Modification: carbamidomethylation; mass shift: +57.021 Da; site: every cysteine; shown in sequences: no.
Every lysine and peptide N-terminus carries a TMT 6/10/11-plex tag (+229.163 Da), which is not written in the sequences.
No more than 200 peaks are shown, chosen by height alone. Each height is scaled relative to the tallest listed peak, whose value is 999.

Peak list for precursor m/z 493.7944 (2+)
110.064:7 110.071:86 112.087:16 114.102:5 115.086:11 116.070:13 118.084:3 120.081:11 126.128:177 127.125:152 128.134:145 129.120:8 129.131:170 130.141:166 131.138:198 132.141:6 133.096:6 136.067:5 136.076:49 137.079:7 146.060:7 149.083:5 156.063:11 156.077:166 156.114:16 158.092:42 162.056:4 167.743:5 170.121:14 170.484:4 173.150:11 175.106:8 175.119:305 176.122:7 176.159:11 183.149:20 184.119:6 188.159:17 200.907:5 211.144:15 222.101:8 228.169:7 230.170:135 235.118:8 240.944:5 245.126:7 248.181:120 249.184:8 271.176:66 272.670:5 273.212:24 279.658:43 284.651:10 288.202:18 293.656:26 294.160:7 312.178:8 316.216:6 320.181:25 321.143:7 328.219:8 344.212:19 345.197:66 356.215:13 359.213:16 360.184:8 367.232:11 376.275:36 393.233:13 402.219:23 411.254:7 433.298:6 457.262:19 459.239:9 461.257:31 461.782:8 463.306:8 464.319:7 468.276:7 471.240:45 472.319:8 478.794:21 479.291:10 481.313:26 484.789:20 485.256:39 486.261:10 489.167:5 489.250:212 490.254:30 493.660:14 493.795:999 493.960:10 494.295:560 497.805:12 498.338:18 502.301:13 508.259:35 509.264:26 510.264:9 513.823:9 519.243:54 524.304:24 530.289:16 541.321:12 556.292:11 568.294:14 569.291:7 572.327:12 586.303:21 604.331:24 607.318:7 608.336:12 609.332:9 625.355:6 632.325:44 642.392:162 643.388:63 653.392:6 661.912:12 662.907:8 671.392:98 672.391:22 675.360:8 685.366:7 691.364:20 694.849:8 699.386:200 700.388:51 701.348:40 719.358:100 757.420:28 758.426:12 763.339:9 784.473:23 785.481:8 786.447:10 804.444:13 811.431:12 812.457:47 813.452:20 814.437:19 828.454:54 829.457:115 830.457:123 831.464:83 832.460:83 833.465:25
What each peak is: {"112.09": "imm R-NH3", "126.13": "tag reporter", "127.13": "tag reporter", "128.13": "tag reporter", "129.13": "tag reporter", "130.14": "tag reporter", "131.14": "tag reporter", "132.14": "tag reporter isotope", "158.09": "y1-NH3+", "175.12": "y1+", "176.12": "y1+ isotope", "230.17": "cleaved tag", "271.18": "y2-NH3+", "288.20": "y2+", "345.20": "b1+", "402.22": "b2+", "461.26": "a3+", "471.24": "b3-H2O+", "481.31": "y4-NH3+", "484.79": "precursor-H2O++", "489.25": "b3+", "490.25": "b3+ isotope", "493.80": "precursor++", "494.30": "precursor++ isotope", "498.34": "y4+", "568.29": "b4-H2O+", "586.30": "b4+", "642.39": "y6+", "671.39": "a5+", "672.39": "a5+ isotope", "699.39": "b5+", "700.39": "b5+ isotope"}
Possible sequences:
  DGSPILR (confidence 0.95)
Mods: only the fixed ones | Calculated monoisotopic mass: 985.5759 Da | Precursor mass error: -1.7 ppm | Intensity explained: 63% | Cleavages seen: 6 of 6

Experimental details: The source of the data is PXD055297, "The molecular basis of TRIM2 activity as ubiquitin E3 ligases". Species in the dataset: Homo sapiens and Mus musculus. Sample conditions: method: TMT isobaric labelling, high pH reversed-phase fractionation, nanoLC-MS/MS DDA; fraction: fraction 7. Enzyme: trypsin. Fragmentation technique: HCD.